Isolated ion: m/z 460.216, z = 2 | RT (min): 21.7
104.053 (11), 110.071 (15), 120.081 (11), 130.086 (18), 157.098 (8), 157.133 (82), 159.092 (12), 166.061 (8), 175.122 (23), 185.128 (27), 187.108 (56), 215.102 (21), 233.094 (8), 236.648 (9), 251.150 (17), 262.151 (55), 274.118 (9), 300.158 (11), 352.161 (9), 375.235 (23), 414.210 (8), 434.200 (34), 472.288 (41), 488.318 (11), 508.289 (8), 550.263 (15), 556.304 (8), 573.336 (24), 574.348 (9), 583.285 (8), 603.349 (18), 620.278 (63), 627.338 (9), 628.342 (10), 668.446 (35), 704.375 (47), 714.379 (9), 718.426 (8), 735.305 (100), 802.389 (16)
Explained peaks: 157.133 = a2; 159.092 = immonium W; 175.122 = y1; 185.128 = b2; 262.151 = y2; 300.158 = b3; 434.200 = y4; 620.278 = y5; 735.305 = y6
Interpretation: ALDWGDSR
ID confidence: confident
PTMs: none; Monoisotopic mass: 918.4195 Da; Share of listed intensity explained: 45%; Backbone bonds with an ion: 5 of 7; Protein: Alpha-N-acetylglucosaminidase (Amuc_1220, B2URG0); Organism: Akkermansia muciniphila; Order not shown by the fragments: A1-L2, G5-D6
Probable co-eluting peptide: DVMTPLSR (2+), giving 215.102 = b2; 375.235 = y3; 472.288 = y4; 573.336 = y5; 704.375 = y6

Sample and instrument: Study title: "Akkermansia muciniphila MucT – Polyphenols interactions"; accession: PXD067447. The sample was prepared from Akkermansia muciniphila ATCC BAA-835. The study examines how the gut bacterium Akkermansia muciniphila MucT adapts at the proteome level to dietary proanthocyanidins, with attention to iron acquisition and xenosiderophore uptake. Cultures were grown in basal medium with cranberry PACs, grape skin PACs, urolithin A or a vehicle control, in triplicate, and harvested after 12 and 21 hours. Conditions of this sample: strain: MucT (ATCC BAA-835); material: cells; medium: basal medium; treatment: vehicle control; time: 12 h. Digestion: trypsin. Setup: Orbitrap Exploris 480, HCD.